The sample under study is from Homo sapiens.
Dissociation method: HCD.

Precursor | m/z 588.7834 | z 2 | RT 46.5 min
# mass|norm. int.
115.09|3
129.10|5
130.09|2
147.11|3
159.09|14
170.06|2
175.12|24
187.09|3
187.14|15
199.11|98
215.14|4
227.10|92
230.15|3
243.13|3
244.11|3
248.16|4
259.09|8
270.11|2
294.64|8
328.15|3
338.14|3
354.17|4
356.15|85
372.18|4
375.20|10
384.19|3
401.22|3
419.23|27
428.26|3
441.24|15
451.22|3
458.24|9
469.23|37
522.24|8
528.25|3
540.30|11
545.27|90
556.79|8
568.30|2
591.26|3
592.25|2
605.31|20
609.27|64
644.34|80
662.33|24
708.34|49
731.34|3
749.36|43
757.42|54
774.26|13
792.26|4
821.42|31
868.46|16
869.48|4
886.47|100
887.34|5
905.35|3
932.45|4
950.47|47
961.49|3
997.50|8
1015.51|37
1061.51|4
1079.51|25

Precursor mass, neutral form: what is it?
Mass (neutral) 1175.552 Da, computed as (m/z − 1.00728) × 2.

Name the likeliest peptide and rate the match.
PEELVSM(+15.99)AER
How sure: 99%
Close rivals: none in contention

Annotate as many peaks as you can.
y1 175.12
a2 199.11
internal EL-28 215.14
b2 227.10
internal EL 243.13
internal EE 259.09
a3 328.15
b3-18 338.14
internal EEL-18 354.17
b3 356.15
internal EEL 372.18
y3 375.20
a4 441.24
b4-18 451.22
y4-64 458.24
b4 469.23
y4 522.24
a5 540.30
y5-64 545.27
precursor-64^2+ 556.79
b5 568.30
y5-18 591.26
y5 609.27
y6-64 644.34
y6 708.34
y7-64 757.42
y7 821.42
y8-64 886.47
y8-18 932.45
y8 950.47
y9-64 1015.51
y9-18 1061.51
y9 1079.51